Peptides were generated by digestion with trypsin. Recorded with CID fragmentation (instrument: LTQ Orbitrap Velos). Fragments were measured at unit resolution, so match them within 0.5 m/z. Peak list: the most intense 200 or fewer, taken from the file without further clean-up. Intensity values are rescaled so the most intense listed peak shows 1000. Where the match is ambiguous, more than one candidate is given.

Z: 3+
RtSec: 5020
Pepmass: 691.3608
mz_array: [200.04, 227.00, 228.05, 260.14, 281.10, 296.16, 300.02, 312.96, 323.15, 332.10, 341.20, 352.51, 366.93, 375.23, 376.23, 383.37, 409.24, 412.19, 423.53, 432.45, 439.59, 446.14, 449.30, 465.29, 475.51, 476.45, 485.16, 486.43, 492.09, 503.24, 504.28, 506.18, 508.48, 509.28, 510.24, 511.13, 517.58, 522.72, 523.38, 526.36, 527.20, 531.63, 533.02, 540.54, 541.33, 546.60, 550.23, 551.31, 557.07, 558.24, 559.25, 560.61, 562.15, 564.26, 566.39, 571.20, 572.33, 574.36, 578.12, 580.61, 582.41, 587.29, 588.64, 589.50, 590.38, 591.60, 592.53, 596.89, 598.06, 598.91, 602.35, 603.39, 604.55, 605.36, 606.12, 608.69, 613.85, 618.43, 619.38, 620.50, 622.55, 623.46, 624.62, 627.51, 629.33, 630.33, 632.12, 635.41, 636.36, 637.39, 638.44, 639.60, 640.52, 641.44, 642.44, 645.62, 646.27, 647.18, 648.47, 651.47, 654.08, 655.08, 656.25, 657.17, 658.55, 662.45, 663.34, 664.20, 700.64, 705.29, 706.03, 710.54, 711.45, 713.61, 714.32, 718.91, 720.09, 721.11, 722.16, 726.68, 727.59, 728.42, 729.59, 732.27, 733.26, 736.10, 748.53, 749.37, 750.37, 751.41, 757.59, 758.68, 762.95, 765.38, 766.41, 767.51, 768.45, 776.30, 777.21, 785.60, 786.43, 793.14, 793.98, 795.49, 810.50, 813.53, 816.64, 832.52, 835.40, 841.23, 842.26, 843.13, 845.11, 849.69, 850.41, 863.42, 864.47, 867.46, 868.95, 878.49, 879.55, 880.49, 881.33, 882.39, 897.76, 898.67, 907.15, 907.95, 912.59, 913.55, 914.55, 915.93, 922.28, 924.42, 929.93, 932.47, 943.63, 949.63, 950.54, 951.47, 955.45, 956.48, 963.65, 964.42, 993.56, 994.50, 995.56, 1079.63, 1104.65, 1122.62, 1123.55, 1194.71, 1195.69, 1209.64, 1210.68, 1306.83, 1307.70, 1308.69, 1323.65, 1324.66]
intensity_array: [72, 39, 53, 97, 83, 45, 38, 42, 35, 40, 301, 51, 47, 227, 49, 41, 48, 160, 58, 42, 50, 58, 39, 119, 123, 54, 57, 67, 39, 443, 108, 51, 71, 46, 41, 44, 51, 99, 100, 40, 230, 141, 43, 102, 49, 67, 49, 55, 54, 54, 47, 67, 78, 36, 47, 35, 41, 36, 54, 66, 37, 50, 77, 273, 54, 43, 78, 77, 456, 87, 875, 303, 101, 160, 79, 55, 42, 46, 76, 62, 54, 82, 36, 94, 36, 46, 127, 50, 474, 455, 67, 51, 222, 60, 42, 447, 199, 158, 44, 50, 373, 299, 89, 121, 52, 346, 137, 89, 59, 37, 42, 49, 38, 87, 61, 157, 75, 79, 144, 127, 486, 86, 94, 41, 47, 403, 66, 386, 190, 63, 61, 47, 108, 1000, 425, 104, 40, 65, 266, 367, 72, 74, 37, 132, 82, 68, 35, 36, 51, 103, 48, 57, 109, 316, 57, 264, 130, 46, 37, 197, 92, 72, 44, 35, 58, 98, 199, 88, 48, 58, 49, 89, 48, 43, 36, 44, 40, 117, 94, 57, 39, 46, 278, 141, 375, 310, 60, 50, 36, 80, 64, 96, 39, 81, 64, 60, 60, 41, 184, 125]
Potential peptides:
1. SHIANILNSEDLYVQDLK, 0.99
Modifications: none
Error: +1.0 ppm
Explained intensity: 40%
Cleavages seen: 13 of 17
Precursor neutral mass: 2071.061 Da
Termini: one end was not made by the enzyme
Stretches of unproven order: S1-A4, N5-I6
Explained peaks:
260.14	y2
375.23	y3
503.24	y4
602.35	y5
765.38	y6
878.49	y7
993.56	y8
1122.62	y9
1209.64	y10
605.36	y10++
1323.65	y11
662.45	y11++
718.91	y12++
409.24	b4
636.36	b6
749.37	b7
863.42	b8
540.54	b10++
598.06	b11++
1307.70	b12
736.10	b13++
785.60	b14++
849.69	b15++
907.15	b16++
963.65	b17++
376.23	y3 M+1
504.28	y4 M+1
603.39	y5 M+1
750.37	b7 M+1
766.41	y6 M+1
864.47	b8 M+1
879.55	y7 M+1
1123.55	y9 M+1
1210.68	y10 M+1
1308.69	b12 M+1
1324.66	y11 M+1